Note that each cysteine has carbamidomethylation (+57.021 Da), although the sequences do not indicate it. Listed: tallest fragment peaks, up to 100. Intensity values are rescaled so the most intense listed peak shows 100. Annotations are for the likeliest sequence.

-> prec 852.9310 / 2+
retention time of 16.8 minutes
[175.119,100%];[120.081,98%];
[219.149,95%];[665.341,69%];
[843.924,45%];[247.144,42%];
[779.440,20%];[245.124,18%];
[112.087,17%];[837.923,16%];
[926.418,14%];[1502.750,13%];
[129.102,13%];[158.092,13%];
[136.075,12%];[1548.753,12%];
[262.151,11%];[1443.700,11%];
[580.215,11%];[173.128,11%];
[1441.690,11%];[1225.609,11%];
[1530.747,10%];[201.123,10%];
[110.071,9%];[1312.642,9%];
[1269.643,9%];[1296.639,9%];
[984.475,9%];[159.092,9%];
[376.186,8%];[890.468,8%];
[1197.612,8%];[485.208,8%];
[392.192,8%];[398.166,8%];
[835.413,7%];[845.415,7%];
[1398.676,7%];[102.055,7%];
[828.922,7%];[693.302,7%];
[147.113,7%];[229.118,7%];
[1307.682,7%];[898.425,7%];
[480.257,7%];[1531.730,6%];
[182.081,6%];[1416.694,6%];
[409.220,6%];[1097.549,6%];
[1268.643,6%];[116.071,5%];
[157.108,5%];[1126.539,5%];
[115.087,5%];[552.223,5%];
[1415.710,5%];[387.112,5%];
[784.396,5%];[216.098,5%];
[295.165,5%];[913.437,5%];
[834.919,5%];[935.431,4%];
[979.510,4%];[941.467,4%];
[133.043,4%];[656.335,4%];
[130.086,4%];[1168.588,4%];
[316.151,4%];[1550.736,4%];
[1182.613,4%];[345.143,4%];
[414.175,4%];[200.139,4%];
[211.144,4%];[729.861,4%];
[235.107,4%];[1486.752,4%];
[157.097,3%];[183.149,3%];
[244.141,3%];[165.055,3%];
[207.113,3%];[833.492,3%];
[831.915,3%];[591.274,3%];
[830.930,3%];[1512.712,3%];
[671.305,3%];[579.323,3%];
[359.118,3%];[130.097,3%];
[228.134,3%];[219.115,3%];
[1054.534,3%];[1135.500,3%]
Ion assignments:
175.119: y1 +R
262.151: y2 +S
409.220: y3 +F
480.257: y4 +A
579.323: y5 +V
779.440: y7 +LS
979.510: y9 +AE
1307.682: y13
729.861: y14++ +E[+21.9819]
247.144: b2 +FV
398.166: b3 +E[+21.9819]
485.208: b4 +S
926.418: b9
1126.539: b11 +LS
1225.609: b12 +V
1296.639: b13 +A
1443.700: b14 +F
1530.747: b15 +S
157.108: y1-H2O
158.092: y1-NH3
244.141: y2-H2O
245.124: y2-NH3
392.192: y3-NH3
890.468: y8-H2O
1441.690: y14-NH3
1512.712: b15-H2O
219.149: a2
898.425: a9
1197.612: a12
1268.643: a13
1415.710: a14
1502.750: a15
843.924: precursor-H2O++
173.128: int(LS-CO)
201.123: int(LS)
207.113: int(FS-CO)
216.098: int(SGA)
235.107: int(FS)
102.055: imm E
112.087: imm R-NH3
120.081: imm F
Putative peptide: FVESGALAELSVAFSR, carrying a sodium ion in place of a proton (+21.982 Da) at an undetermined site
Conf.: 90%
Observed mass: 1703.847 Da

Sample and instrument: Enzyme: trypsin. The mass spectrometer used for acquisition was Q Exactive.